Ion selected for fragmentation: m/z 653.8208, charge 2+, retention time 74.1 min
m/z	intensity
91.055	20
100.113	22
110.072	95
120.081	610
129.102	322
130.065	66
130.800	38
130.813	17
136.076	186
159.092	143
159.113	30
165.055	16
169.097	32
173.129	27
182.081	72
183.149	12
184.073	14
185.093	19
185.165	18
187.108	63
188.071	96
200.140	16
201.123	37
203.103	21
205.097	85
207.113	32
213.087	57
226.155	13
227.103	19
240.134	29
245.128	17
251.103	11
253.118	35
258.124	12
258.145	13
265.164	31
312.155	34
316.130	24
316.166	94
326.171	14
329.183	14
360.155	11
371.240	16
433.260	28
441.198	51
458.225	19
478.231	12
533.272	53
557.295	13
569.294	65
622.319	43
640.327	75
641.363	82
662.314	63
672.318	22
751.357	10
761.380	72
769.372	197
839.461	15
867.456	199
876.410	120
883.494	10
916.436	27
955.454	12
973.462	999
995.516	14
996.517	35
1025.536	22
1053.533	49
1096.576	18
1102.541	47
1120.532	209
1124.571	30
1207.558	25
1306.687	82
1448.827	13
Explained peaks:
mz,ion
973.462,y8
120.081,Imm-F
1120.532,y9
159.092,Imm-W
876.410,y7
316.166,b3-H2O
205.097,y1
640.327,int(PDVEKA)
761.380,y6
569.294,int(PDVEK)
187.108,b2
662.314,y5
213.087,int(PD)
533.272,y4
441.198,int(PDVE)
1102.541,b10
312.155,int(PDV)
169.097,b2-H2O
159.113,a2
240.134,int(EK-H2O)
1207.558,y10
316.130,y2-H2O
185.093,int(PD-CO)
458.225,int(EKAE)
245.128,int(FP)
200.140,int(KA)
329.183,int(EKA)
258.145,int(EK)
478.231,y8-H2O²⁺
955.454,y8-H2O
360.155,int(FPD)
Putative IDs:
* VSFPDVEKAEW: very high, 99%
PTMs: none | Elemental formula: C61H87N13O19 | Calculated monoisotopic mass: 1305.6241 Da | Neutral mass: 1305.627 Da | Residues the ladder does not order: K8-E10

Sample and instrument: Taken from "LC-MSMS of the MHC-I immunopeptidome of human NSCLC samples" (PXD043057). The sample derives from Homo sapiens. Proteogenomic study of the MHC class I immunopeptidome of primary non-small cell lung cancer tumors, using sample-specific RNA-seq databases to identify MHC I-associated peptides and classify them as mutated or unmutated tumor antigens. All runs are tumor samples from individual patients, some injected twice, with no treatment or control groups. The sample: material: lung tumor tissue; clinical group: non-small cell lung carcinoma; extract: MHC class I immunoprecipitation (W6/32), eluted peptides. Keep in mind that nobody digested this sample with a protease before measuring it. Acquisition was done on orbitrap.